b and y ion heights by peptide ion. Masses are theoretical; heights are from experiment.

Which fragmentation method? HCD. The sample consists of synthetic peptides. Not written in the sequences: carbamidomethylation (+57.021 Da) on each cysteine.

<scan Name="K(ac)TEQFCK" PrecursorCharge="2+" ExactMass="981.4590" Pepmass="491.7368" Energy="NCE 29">
<mzs>147.113 272.160 307.143 401.203 454.212 529.262 582.270 711.313 812.361</mzs>
<intensities>999 360 370 50 300 120 180 509 779</intensities>
<ion>"y1" "b2" "y2" "b3" "y3" "b4" "y4" "y5" "y6"</ion>
</scan>

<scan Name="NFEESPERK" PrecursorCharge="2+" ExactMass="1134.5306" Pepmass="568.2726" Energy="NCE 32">
<mzs>147.113 262.119 265.158 303.214 308.674 373.196 391.161 432.257 437.717 511.251 520.204 529.309 607.236 616.341 745.384 874.427 989.432 1021.495</mzs>
<intensities>30 470 10 130 20 30 280 10 110 300 50 380 10 559 709 999 20 40</intensities>
<ion>"y1" "b2" "y4^2" "y2" "y5^2" "y6^2" "b3" "y3" "y7^2" "y8^2" "b4" "y4" "b5" "y5" "y6" "y7" "b8" "y8"</ion>
</scan>

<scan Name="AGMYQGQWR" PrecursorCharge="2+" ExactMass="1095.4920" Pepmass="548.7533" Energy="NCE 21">
<mzs>129.066 175.119 260.106 361.198 419.204 423.170 484.724 489.257 513.235 546.278 551.228 608.250 674.337 736.308 837.400 922.388 968.441 1025.462</mzs>
<intensities>30 110 270 190 320 250 370 70 140 999 280 30 759 70 649 40 40 20</intensities>
<ion>"b2" "y1" "b3" "y2" "y6^2" "b4" "y7^2" "y3" "y8^2" "y4" "b5" "b6" "y5" "b7" "y6" "b8" "y7" "y8"</ion>
</scan>

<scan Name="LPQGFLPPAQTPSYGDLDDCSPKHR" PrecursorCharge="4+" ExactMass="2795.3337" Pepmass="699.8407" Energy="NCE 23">
<mzs>211.144 312.178 392.698 450.211 537.326 543.293 549.579 564.267 583.262 621.780 650.291 656.377 714.329 731.823 753.429 775.339 784.388 823.865 874.389 899.415 921.519 938.418 973.937 1014.442 1022.463 1049.578 1127.526 1150.625</mzs>
<intensities>10 20 30 20 20 90 539 30 140 30 120 370 100 110 50 120 30 999 200 10 130 30 10 20 20 80 10 110</intensities>
<ion>"b2" "y2" "y6^2" "y7^2" "y4" "b5" "y14^3" "y9^2" "y15^3" "y10^2" "y11^2" "b6" "y19^3" "y12^2" "b7" "y13^2" "y6" "y14^2" "y15^2" "y7" "b9" "y16^2" "y17^2" "y8" "y18^2" "b10" "y9" "b11"</ion>
</scan>

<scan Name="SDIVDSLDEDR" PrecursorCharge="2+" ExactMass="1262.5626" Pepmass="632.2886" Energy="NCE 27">
<mzs>175.119 203.066 290.146 316.150 415.219 419.188 474.717 530.246 531.259 534.215 617.278 647.299 734.332 849.358 948.427 1061.511</mzs>
<intensities>50 120 40 579 100 70 10 30 40 160 20 120 320 999 659 70</intensities>
<ion>"y1" "b2" "y2" "b3" "b4" "y3" "y8^2" "b5" "y9^2" "y4" "b6" "y5" "y6" "y7" "y8" "y9"</ion>
</scan>

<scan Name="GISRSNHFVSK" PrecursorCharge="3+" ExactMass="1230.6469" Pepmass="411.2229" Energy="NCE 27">
<mzs>147.113 171.113 234.145 309.174 333.213 366.195 376.694 450.228 480.282 487.762 499.762 501.278 531.278 543.278 587.820 615.321 617.341 752.380 818.416 899.448</mzs>
<intensities>160 70 340 130 200 20 470 350 290 20 170 20 999 140 10 230 40 170 10 20</intensities>
<ion>"y1" "b2" "y2" "y5^2" "y3" "y6^2" "b7^2" "b8^2" "y4" "y8^2" "b9^2" "b5" "y9^2" "b10^2" "y10^2" "b6" "y5" "b7" "y7" "b8"</ion>
</scan>

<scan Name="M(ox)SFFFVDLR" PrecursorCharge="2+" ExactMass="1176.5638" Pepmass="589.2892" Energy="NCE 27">
<mzs>175.119 235.075 288.203 325.187 382.143 398.721 403.230 472.255 502.298 529.212 649.367 676.280 796.435 890.375 943.504 1030.536</mzs>
<intensities>60 539 659 10 500 30 230 20 280 90 739 30 999 30 599 200</intensities>
<ion>"y1" "b2" "y2" "y5^2" "b3" "y6^2" "y3" "y7^2" "y4" "b4" "y5" "b5" "y6" "b7" "y7" "y8"</ion>
</scan>

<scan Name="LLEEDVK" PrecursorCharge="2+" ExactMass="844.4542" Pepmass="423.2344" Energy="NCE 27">
<mzs>147.113 227.175 246.181 356.218 361.208 366.692 490.251 600.288 619.293 732.377</mzs>
<intensities>90 210 310 10 70 20 110 10 999 549</intensities>
<ion>"y1" "b2" "y2" "b3" "y3" "y6^2" "y4" "b5" "y5" "y6"</ion>
</scan>

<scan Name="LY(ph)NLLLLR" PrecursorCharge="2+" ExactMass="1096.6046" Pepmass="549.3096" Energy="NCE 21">
<mzs>175.119 288.203 357.121 401.287 471.164 514.371 584.248 627.455 697.332 741.498 810.416 923.500 984.528</mzs>
<intensities>330 609 669 999 480 869 739 180 480 719 290 110 290</intensities>
<ion>"y1" "y2" "b2" "y3" "b3" "y4" "b4" "y5" "b5" "y6" "b6" "b7" "y7"</ion>
</scan>